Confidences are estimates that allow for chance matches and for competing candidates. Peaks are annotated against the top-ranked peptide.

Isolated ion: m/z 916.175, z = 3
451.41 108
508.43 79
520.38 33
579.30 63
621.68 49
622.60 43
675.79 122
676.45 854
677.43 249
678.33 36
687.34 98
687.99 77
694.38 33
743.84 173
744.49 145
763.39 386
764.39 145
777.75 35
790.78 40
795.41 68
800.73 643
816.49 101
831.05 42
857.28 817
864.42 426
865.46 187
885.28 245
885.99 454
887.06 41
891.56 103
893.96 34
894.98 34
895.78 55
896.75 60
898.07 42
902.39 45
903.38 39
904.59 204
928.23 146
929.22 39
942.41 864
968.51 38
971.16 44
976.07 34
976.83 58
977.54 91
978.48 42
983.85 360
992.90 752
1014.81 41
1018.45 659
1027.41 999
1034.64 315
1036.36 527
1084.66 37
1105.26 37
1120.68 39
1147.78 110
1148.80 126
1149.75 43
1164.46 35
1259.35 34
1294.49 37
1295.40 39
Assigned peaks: y1+ +K(tmtpro) = 451.41, y2+ +G = 508.43, y3+ +A = 579.30, y4+ +P = 676.45, y5+ +S = 763.39, y6+ +T = 864.42, y7+ +I = 977.54, y8+ +G = 1034.64, y9+ +L = 1147.78, y19++ = 1164.46, b10++ = 743.84, b11++ +I = 800.73, b12++ +L = 857.28, b14++ +GI = 942.41, b15++ +T = 992.90, b16++ +S = 1036.36, b17++ +P = 1084.66, b19++ +AG = 1148.80, b9++ or y11++ = 687.34, y4+ 13C = 677.43, y5+ 13C = 764.39, y6+ 13C = 865.46, y7+ 13C = 978.48
Candidates:
1. (tmtpro)-DEGWLAEHMLILGITSPAGK(tmtpro) | 0.99
Mods: a TMTpro tag on the N-terminus and a TMTpro tag on K20; Monoisotopic mass: 2745.5021 Da; Share of listed intensity explained: 60%; Source protein: Phosphoenolpyruvate carboxykinase [GTP], mitochondrial (PCK2, Q16822); Protein's organism: Homo sapiens; Precursor neutral mass: 2745.503 Da

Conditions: Species: Homo sapiens. The sample: material: cultured cells; health: pancreatic ductal adenocarcinoma (KRAS mutant); extract: total peptides (global proteome); multiplexed conditions: SCH772984 1 uM vs vehicle (DMSO), 1 h and 24 h; fraction: 16. Proteins were subjected to digestion with trypsin. Tandem mass spectra were obtained on Orbitrap Fusion Lumos by means of CID fragmentation. MS2 resolution: low (0.5 m/z tolerance).